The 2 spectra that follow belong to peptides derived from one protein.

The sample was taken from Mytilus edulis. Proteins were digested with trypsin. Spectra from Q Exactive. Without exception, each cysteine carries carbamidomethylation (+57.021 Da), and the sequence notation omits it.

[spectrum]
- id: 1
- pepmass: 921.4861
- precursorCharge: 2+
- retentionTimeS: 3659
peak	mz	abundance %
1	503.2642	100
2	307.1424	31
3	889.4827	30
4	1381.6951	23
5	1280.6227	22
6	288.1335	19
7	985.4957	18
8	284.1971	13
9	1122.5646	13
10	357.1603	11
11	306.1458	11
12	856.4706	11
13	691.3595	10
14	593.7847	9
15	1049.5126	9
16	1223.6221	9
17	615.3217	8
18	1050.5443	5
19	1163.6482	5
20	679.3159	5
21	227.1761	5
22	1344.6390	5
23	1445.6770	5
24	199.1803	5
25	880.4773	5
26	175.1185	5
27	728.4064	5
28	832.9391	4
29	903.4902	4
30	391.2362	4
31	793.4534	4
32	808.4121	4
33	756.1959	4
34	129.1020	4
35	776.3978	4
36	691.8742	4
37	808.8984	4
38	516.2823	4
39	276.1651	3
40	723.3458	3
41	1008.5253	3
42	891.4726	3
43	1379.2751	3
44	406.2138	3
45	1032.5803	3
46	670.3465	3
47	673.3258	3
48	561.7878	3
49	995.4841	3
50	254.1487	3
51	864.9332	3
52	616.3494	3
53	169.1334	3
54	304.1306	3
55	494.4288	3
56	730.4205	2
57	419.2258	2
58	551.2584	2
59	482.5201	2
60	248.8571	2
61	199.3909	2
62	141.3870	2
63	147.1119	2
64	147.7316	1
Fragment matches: 175.1185 -> y1; 276.1651 -> y2; 551.2584 -> y4; 679.3159 -> y5; 1049.5126 -> y8; 593.7847 -> y9++; 1344.6390 -> y11; 1445.6770 -> y12; 723.3458 -> y12++; 808.4121 -> y14++; 864.9332 -> y15++; 227.1761 -> b2; 284.1971 -> b3; 793.4534 -> b8; 1050.5443 -> b10; 1163.6482 -> b11; 615.3217 -> y5-CH4SO; 728.4064 -> y6-CH4SO; 1122.5646 -> y9-CH4SO; 561.7878 -> y9-CH4SO++; 776.3978 -> y14-CH4SO++; 832.9391 -> y15-CH4SO++; 199.1803 -> a2; 889.4827 -> precursor-CH4SO++
Proposed sequence: LLGLTGTHEQIQQM(+15.99)TR (90%)

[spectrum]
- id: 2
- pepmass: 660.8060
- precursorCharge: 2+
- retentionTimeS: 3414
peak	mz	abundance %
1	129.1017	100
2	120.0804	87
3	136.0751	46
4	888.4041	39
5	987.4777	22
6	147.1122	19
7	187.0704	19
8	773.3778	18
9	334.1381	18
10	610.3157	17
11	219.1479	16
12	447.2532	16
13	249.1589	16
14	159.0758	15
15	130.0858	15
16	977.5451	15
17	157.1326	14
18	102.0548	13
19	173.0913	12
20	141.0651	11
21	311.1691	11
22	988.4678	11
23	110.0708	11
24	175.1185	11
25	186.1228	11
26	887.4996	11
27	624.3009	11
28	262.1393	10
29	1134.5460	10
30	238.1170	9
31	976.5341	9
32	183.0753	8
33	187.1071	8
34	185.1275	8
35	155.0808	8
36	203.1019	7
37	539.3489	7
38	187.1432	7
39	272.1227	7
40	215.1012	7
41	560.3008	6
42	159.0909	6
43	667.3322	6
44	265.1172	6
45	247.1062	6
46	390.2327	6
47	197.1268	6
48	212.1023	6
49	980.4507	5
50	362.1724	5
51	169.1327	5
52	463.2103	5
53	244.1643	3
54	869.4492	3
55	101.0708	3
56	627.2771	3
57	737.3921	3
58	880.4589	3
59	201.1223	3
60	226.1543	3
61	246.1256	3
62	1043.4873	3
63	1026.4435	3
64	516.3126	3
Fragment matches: 147.1122 -> y1; 262.1393 -> y2; 390.2327 -> y3; 447.2532 -> y4; 610.3157 -> y5; 773.3778 -> y6; 888.4041 -> y7; 987.4777 -> y8; 1134.5460 -> y9; 187.0704 -> b2; 334.1381 -> b3; 129.1017 -> y1-H2O; 130.0858 -> y1-NH3; 159.0758 -> a2; 186.1228 -> internal GK; 187.1071 -> internal VD-CO; 215.1012 -> internal VD; 362.1724 -> internal FVD; 102.0548 -> immonium E; 120.0804 -> immonium F; 136.0751 -> immonium Y
Proposed sequence: GEFVDYYGKDK (99%)

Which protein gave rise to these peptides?
SCO1 (MEDL_19602, A0A8S3REI6).

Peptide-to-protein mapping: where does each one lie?
LLGLTGTHEQIQQMTR (243-258), GEFVDYYGKDK (290-300).

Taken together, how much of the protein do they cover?
27 of 318 residues covered (8%).